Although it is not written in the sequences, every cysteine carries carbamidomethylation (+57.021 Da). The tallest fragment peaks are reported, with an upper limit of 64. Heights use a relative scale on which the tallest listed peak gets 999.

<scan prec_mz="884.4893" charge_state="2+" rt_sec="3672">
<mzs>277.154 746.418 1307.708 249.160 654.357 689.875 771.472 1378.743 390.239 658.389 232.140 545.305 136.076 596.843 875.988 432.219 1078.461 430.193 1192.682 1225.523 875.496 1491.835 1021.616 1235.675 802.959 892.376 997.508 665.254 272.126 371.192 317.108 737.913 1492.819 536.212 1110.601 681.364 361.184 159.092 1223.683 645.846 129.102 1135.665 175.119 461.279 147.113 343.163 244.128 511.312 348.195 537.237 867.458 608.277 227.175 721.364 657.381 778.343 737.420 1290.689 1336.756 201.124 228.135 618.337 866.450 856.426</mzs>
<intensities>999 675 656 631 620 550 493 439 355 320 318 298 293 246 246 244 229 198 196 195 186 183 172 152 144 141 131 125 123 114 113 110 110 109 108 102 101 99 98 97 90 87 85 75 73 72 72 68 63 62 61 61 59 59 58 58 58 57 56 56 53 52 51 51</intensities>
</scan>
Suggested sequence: YLLAN[Deamidated]GNHIIILAEGR
Chance of being right: 99%
PTMs: deamidation on N5 | Chemical formula: C80H130N22O23 | Calculated mass: 1766.9679 Da | Explained intensity: 74% | Bonds covered: 14 of 15 | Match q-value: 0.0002 | Species: Psylliodes chrysocephalus | Residues whose order the peaks leave open: H8-I9
Marked peaks: 136.076 immonium Y | 175.119 y1+ | 227.175 int(LL) | 232.140 y2+ | 249.160 a2+ | 277.154 b2+ | 361.184 y3+ | 371.192 int(LAEG) | 390.239 b3+ | 432.219 y4+ | 461.279 b4+ | 511.312 y9++ | 545.305 y5+ | 596.843 y11++ | 645.846 y12-NH3++ | 654.357 y12++ | 658.389 y6+ | 681.364 y13-NH3++ | 689.875 y13++ | 746.418 y14++ | 771.472 y7+ | 802.959 y15++ | 997.508 b9+ | 1021.616 y9+ | 1110.601 b10+ | 1135.665 y10+ | 1192.682 y11+ | 1223.683 b11+ | 1290.689 y12-NH3+ | 1307.708 y12+ | 1336.756 b12+ | 1378.743 y13+ | 1491.835 y14+

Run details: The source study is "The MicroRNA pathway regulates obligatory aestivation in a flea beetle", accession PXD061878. Sample organism: Psylliodes chrysocephalus. Conditions of this sample: material: whole body, adult females (pool of 4). The proteins underwent trypsin digestion. Instrument: Q Exactive; fragmentation: HCD.